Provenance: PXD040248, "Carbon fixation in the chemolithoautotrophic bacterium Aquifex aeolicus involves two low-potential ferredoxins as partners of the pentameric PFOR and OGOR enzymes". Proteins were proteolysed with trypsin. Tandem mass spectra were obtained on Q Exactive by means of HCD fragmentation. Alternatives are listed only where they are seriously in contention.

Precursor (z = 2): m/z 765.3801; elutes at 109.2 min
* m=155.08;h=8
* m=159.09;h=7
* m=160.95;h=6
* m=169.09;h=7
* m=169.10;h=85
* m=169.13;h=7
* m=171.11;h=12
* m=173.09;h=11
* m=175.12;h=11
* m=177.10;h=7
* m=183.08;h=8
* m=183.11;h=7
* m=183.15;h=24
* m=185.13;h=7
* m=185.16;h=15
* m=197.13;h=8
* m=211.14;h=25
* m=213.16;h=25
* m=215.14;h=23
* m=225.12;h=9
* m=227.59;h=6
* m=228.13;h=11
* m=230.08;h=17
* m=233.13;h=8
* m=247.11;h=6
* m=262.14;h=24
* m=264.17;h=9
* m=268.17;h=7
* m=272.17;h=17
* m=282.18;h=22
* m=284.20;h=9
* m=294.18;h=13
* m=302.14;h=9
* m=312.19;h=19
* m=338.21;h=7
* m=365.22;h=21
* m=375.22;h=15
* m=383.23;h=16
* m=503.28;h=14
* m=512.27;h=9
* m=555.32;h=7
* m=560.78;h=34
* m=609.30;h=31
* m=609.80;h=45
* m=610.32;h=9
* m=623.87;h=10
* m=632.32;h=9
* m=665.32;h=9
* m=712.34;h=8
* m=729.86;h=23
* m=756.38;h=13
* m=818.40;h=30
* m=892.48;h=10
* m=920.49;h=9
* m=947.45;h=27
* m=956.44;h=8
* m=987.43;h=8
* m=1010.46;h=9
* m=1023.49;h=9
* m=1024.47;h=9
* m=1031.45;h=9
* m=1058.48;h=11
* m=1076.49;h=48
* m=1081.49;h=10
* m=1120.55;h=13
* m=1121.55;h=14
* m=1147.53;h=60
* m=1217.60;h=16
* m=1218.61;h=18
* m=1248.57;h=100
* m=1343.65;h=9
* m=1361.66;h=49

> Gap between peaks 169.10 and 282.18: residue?
Observed 113.08, residue mass 113.08, matched to leucine or isoleucine (L/I).

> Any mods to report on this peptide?
Nope.

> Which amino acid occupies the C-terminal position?
K (lysine).

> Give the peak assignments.
int(TA-H2O) at 155.08, immonium W at 159.09, b2 at 169.10, int(TA) at 173.09, int(PL-CO) at 183.15, int(LT-H2O) at 197.13, int(PL) at 211.14, int(LT) at 215.14, y2 at 262.14, b3-H2O at 264.17, b3 at 282.18, int(PLT-H2O) at 294.18, int(TAE) at 302.14, int(PLT) at 312.19, b4-H2O at 365.22, y3 at 375.22, b4 at 383.23, y4 at 503.28, int(PLTAE) at 512.27, y5 at 632.32, b7 at 712.34, y12++ at 729.86, prec-H2O++ at 756.38, y6 at 818.40, y7 at 947.45, y8-H2O at 1058.48, y8 at 1076.49, y9 at 1147.53, y10 at 1248.57, y11-H2O at 1343.65, y11 at 1361.66

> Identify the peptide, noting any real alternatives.
APLTAEEWEQIDK
Conf.: near certain, 99%